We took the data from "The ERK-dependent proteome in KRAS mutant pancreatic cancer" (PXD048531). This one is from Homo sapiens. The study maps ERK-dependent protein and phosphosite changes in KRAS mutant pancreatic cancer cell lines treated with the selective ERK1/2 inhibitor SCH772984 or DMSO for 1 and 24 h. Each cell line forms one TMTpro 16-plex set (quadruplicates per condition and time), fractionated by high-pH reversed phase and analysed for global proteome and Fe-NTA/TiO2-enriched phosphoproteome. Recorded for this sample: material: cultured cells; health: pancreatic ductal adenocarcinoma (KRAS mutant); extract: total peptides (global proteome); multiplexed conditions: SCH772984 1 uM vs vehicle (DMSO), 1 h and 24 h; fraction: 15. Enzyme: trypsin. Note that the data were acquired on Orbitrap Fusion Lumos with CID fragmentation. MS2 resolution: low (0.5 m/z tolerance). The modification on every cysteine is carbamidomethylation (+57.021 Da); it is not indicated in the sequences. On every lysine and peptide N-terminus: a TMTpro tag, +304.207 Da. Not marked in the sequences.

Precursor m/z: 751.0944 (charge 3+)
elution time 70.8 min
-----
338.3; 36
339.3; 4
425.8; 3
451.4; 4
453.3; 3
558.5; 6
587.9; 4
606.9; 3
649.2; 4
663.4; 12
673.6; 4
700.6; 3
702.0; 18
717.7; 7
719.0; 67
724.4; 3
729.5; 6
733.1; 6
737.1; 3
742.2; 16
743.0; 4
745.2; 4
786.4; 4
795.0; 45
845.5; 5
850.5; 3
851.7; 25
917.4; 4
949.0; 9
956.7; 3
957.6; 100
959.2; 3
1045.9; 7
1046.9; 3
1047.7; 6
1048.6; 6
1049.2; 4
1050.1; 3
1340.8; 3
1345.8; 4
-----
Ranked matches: {"LKPNLGNGADLPN[+0.9840]YR": "99%"}
Modified residues: deamidation on N13 | Chemical formula: C88[13C]14H165N23[15N]4O29 | Precursor error: -0.2 ppm | Backbone bonds with an ion: 7 of 14 | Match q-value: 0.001 | Source protein: Nuclear migration protein nudC (NUDC, Q9Y266) | Location: 159-173 | Measured neutral mass: 2250.261 Da
Marked peaks: 338.3 [y2]; 453.3 [y3]; 663.4 [y5]; 673.6 [b7++]; 745.2 [prec-H2O+++]; 795.0 [b10++]; 850.5 [b2]; 851.7 [b11++]; 917.4 [y14++]; 949.0 [b13-H2O++ or b13-NH3++]; 957.6 [b13++]; 1345.8 [b7]